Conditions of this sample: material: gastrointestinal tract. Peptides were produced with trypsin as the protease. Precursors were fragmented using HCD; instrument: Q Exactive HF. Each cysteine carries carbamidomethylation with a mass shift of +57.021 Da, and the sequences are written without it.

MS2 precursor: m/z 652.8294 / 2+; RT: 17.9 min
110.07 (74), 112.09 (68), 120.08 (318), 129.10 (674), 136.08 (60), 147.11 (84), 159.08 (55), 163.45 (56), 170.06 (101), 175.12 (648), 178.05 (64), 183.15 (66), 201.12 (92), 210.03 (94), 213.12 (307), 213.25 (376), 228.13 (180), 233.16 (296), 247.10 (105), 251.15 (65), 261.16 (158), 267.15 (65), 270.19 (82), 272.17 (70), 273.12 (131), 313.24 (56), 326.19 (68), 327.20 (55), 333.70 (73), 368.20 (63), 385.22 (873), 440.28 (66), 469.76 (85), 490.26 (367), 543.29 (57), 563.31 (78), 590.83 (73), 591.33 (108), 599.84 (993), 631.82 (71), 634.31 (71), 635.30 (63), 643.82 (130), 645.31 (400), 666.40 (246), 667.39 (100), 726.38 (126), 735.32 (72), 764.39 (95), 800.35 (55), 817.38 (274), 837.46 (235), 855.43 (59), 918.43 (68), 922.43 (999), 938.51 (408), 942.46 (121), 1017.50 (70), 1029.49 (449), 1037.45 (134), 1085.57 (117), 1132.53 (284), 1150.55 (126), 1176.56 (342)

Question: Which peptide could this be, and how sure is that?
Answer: KFSSEYSSITR
Confidence: confident
Also possible: none found

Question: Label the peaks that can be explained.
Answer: immonium R-NH3 at 112.09 | immonium F at 120.08 | immonium Y at 136.08 | y1 at 175.12 | y5 at 563.31 | p-H2O²⁺ at 643.82 | y6 at 726.38 | y7 at 855.43 | y8 at 942.46 | b9 at 1029.49 | y10 at 1176.56